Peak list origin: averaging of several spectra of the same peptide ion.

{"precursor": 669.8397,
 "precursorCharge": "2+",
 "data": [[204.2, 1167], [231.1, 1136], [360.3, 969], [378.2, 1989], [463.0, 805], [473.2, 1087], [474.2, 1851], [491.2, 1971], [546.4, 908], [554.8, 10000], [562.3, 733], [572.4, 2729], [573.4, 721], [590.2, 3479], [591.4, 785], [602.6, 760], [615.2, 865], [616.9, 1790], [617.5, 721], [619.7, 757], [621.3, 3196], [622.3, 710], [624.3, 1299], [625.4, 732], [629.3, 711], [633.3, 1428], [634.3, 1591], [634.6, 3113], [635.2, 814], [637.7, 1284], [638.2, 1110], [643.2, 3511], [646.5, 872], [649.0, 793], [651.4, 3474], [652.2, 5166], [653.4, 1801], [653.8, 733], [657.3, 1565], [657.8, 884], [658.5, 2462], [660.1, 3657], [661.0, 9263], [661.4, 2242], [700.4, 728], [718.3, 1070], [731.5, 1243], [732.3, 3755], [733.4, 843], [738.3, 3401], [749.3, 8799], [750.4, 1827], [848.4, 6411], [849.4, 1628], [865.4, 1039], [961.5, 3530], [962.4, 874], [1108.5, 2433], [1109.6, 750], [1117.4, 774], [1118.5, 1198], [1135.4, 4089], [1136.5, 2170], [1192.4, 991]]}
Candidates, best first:
#1 TEFLVQM[Oxidation]NGVGK (99%)
Mods: oxidation on M7; Chemical formula: C58H95N15O19S; Intensity explained: 61%
What each peak is: 204.2: y2 +GK | 360.3: y4 +GV | 474.2: y5 +N | 621.3: y6 +M[Oxidation] | 749.3: y7 +Q | 848.4: y8 +V | 961.5: y9 +L | 1108.5: y10 +F | 554.8: y10 2+ | 231.1: b2 +TE | 378.2: b3 +F | 491.2: b4 +L | 590.2: b5 +V | 718.3: b6 +Q | 865.4: b7 +M[Oxidation] | 1135.4: b10 +NGV | 1192.4: b11 +G | 732.3: y7-NH3 | 473.2: b4-H2O | 572.4: b5-H2O | 700.4: b6-H2O | 1117.4: b10-H2O | 1118.5: b10-NH3 | 562.3: a5 | 661.0: precursor-H2O 2+ | 573.4: b5-H2O isotope | 622.3: y6 isotope | 733.4: y7-NH3 isotope | 750.4: y7 isotope | 849.4: y8 isotope | 1109.6: y10 isotope | 1136.5: b10 isotope

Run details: Biological source: Schizosaccharomyces pombe. Fragmentation used: CID. Expect fragment mass errors of up to 0.5 m/z.